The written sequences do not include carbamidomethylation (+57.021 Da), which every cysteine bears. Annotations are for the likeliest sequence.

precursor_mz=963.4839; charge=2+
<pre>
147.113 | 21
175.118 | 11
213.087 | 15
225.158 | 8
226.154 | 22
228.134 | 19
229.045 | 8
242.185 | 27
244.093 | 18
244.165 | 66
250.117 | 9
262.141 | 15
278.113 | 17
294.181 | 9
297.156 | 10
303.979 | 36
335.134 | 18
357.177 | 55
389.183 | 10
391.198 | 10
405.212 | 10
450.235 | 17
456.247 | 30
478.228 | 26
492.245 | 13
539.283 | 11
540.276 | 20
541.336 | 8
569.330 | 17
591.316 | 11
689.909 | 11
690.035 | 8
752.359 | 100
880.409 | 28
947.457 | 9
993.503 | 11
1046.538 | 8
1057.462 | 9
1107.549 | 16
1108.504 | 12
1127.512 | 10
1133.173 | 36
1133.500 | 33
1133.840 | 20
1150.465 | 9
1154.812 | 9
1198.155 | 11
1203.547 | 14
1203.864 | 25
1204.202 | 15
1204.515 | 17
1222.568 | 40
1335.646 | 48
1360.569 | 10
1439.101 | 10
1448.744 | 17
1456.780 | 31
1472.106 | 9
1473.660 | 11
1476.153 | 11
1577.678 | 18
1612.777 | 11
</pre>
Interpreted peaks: y1 175.118; b3-H2O 297.156; internal NYI 391.198; a4 450.235; internal ILDN 456.247; b4 478.228; internal TNYI 492.245; y4 540.276; b5 591.316; y6 752.359; y7 880.409; y8 993.503; b9 1046.538; y9 1107.549; y10 1222.568; y11 1335.646; y12 1448.744
Likeliest peptide: VTNYILDNLQPDTTYR (99%)
Mass error: +0.1 ppm
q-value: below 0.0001
Residues whose order the peaks leave open: V1-Y4, P11-D12, T13-Y15

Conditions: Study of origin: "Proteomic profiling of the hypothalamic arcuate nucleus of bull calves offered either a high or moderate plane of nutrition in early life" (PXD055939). Species sampled: Bos taurus. Proteins were cut into peptides with trypsin. Acquisition: HCD on Q Exactive HF.